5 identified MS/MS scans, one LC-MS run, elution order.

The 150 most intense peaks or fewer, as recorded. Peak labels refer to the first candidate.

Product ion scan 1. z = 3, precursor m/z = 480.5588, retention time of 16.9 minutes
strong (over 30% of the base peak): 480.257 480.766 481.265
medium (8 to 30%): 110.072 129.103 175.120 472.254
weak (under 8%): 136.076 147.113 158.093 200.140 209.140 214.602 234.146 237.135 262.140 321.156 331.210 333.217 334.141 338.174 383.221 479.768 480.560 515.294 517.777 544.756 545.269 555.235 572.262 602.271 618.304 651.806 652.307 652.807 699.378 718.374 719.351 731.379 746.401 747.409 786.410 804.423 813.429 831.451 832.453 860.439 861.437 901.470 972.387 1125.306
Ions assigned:
- 175.120: y1 +R
- 331.210: y3 +VG
- 544.756: y10++
- 602.271: y11++ +D
- 651.806: y12++ +V
- 237.135: b2 +HV
- 555.235: b10++
- 158.093: y1-NH3
- 209.140: a2
- 480.560: parent+++
- 110.072: H immonium
- 652.307: y12++ isotope
- 652.807: y12++ 2nd isotope
Proposed peptides:
#1 HVDRNEGGEDVGR (90%)

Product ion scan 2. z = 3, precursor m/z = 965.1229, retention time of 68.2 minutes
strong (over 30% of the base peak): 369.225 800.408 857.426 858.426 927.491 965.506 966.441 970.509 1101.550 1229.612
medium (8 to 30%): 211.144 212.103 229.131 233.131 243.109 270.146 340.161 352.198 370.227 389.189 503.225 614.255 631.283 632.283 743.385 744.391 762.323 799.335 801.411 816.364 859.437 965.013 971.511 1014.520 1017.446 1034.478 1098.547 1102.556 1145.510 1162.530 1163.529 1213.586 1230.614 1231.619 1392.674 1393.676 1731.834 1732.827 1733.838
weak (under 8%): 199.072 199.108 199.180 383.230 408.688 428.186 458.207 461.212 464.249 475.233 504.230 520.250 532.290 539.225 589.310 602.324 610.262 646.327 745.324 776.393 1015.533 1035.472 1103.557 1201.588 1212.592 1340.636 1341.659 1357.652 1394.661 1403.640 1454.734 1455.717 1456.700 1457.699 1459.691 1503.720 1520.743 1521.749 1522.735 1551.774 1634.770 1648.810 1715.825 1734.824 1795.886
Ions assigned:
- 369.225: y3 +PPR
- 532.290: y4 +Y
- 589.310: y5 +G
- 646.327: y6 +G
- 743.385: y7 +P
- 800.408: y8 +G
- 857.426: y9 +G
- 970.509: y10 +L
- 1101.550: y11 +M
- 1229.612: y12 +Q
- 1392.674: y13 +Y
- 1520.743: y14 +Q
- 1634.770: y15 +N
- 1731.834: y16 +P
- 389.189: b3 +M[+15.9949]IQ
- 503.225: b4 +N
- 631.283: b5 +Q
- 745.324: b6 +N
- 816.364: b7 +A
- 1034.478: b9 +AF
- 1162.530: b10 +Q
- 352.198: y3-NH3
- 1212.592: y12-NH3
- 1503.720: y14-NH3
- 614.255: b5-NH3
- 799.335: b7-NH3
- 1017.446: b9-NH3
- 1145.510: b10-NH3
- 233.131: a2
- 475.233: a4
- 212.103: internal PN
- 243.109: internal QN
- 340.161: internal QPN
- 428.186: internal NQNA
- 762.323: internal PNQYQM
- 370.227: y3 isotope
- 504.230: b4 isotope
- 632.283: b5 isotope
- 744.391: y7 isotope
- 801.411: y8 isotope
- 858.426: y9 isotope
- 859.437: y9 2nd isotope
- 971.511: y10 isotope
- 1102.556: y11 isotope
- 1103.557: y11 2nd isotope
- 1163.529: b10 isotope
- 1213.586: y12-NH3 isotope
- 1230.614: y12 isotope
- 1231.619: y12 2nd isotope
- 1393.676: y13 isotope
- 1521.749: y14 isotope
- 1732.827: y16 isotope
- 1733.838: y16 2nd isotope
Proposed peptides:
#1 M[+15.9949]IQNQNAAFQPNQYQMLGGPGGYPPR (99%)

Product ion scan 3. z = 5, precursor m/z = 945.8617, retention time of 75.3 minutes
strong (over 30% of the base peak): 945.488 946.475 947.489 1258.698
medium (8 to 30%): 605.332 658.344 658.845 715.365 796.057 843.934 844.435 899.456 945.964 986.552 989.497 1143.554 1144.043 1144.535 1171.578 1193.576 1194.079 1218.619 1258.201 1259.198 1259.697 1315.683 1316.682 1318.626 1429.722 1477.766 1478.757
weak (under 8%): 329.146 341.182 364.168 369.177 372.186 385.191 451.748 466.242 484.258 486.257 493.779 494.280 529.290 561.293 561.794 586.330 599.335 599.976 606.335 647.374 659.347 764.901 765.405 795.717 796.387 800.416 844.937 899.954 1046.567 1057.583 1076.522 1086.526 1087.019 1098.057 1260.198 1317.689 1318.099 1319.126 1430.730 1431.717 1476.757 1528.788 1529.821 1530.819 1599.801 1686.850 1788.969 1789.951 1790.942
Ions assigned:
- 466.242: y3 +YQR
- 561.293: y8++
- 1218.619: y9 +P
- 1315.683: y10 +P
- 658.344: y10++
- 1429.722: y11 +N
- 715.365: y11++
- 1528.788: y12 +V
- 764.901: y12++
- 800.416: y13++ +A
- 1686.850: y14 +S
- 843.934: y14++
- 989.497: y16++ +YQ
- 1076.522: b9
- 1086.526: b19++
- 1143.554: b20++ +N
- 795.717: b21+++ +V
- 1318.099: b23++ +FC
- 899.456: y15-NH3++
- 341.182: internal KPD
- 364.168: internal FCI
- 372.186: internal SAVN
- 561.794: y8++ isotope
- 658.845: y10++ isotope
- 659.347: y10++ 2nd isotope
- 765.405: y12++ isotope
- 796.057: b21+++ isotope
- 796.387: b21+++ 2nd isotope
- 844.435: y14++ isotope
- 844.937: y14++ 2nd isotope
- 899.954: y15-NH3++ isotope
- 1087.019: b19++ isotope
- 1316.682: y10 isotope
- 1317.689: y10 2nd isotope
- 1430.730: y11 isotope
Proposed peptides:
#1 TFTSQHFVQTPNKPDVTNENVFCIYQSAVNPPHYELIYQR (90%)

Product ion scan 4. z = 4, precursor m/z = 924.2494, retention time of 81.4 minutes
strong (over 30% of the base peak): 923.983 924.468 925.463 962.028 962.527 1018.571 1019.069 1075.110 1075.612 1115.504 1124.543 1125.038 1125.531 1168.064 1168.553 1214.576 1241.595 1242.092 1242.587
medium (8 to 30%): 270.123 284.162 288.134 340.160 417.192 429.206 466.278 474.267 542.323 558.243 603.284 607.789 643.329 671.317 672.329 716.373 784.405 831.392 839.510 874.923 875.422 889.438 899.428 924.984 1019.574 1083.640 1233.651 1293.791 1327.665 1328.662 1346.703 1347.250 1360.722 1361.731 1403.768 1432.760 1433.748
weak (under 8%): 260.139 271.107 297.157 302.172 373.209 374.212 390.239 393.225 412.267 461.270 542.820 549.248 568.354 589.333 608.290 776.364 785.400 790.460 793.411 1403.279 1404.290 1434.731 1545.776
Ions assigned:
- 412.267: y3 +HKK
- 568.354: y5 +GV
- 839.510: y8 +GTL
- 1083.640: y10 +PF
- 542.323: y10++
- 1293.791: y12 +PL
- 790.460: y15++ +TGK
- 962.028: y18++ +DNN
- 1018.571: y19++ +I
- 1075.110: y20++ +L
- 1403.279: y26++
- 889.438: b9
- 1545.776: b15
- 340.160: internal PGGQ
- 542.820: y10++ isotope
- 962.527: y18++ isotope
- 1019.069: y19++ isotope
- 1019.574: y19++ 2nd isotope
- 1075.612: y20++ isotope
- 1403.768: y26++ isotope
Proposed peptides:
#1 AFPGGQSMILDSEVLLIDNNTGKPLPFGTLGVHKK (90%)

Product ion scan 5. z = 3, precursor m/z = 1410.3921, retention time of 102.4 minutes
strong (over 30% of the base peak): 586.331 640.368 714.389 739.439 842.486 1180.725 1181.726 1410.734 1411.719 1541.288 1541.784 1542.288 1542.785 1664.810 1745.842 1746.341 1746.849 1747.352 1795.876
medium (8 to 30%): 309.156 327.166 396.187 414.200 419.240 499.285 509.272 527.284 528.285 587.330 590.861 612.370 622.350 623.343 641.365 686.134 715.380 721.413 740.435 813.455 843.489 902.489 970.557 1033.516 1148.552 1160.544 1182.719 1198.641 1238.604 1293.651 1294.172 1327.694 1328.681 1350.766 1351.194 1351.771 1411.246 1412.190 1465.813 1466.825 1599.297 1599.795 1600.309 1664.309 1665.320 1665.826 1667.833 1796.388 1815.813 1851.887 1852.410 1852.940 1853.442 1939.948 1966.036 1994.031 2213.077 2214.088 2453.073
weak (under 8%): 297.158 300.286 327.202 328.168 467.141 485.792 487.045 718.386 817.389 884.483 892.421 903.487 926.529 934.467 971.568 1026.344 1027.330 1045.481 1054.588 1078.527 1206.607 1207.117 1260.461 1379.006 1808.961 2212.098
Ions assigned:
- 419.240: y3 +PFR
- 842.486: y8
- 485.792: y9++ +K
- 1180.725: y11 +PI
- 590.861: y11++
- 1808.961: y17
- 2212.098: y21
- 1206.607: y23++ +SL
- 1293.651: y25++ +SS
- 1541.288: y30++
- 1664.309: y32++ +MD
- 1745.842: y33++ +Y
- 327.166: b3 +PTQ
- 414.200: b4 +S
- 527.284: b5 +L
- 640.368: b6 +L
- 739.439: b7 +V
- 902.489: b8 +Y
- 1033.516: b9 +M
- 1148.552: b10 +D
- 309.156: b3-H2O
- 396.187: b4-H2O
- 509.272: b5-H2O
- 622.350: b6-H2O
- 623.343: b6-NH3
- 721.413: b7-H2O
- 884.483: b8-H2O
- 499.285: a5
- 612.370: a6
- 328.168: b3 isotope
- 528.285: b5 isotope
- 843.489: y8 isotope
- 903.487: b8 isotope
- 1181.726: y11 isotope
- 1182.719: y11 2nd isotope
- 1207.117: y23++ isotope
- 1541.784: y30++ isotope
- 1542.288: y30++ 2nd isotope
- 1542.785: y30++ 3rd isotope
- 1664.810: y32++ isotope
- 1665.320: y32++ 2nd isotope
- 1665.826: y32++ 3rd isotope
- 1746.341: y33++ isotope
- 1746.849: y33++ 2nd isotope
- 1747.352: y33++ 3rd isotope
Proposed peptides:
#1 PTQSLLVYMDGPEVLSSSLGSQMEVDDAVPIKGPVAVPFR (90%)

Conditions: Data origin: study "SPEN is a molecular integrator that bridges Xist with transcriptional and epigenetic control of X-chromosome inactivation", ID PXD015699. Organism(s): Mus musculus. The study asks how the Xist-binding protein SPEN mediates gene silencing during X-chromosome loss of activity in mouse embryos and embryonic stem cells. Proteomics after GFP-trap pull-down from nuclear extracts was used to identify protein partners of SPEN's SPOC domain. The protein sample was treated with trypsin for digestion. Mass spectrometer: Q Exactive HF-X. Fragmentation method: HCD.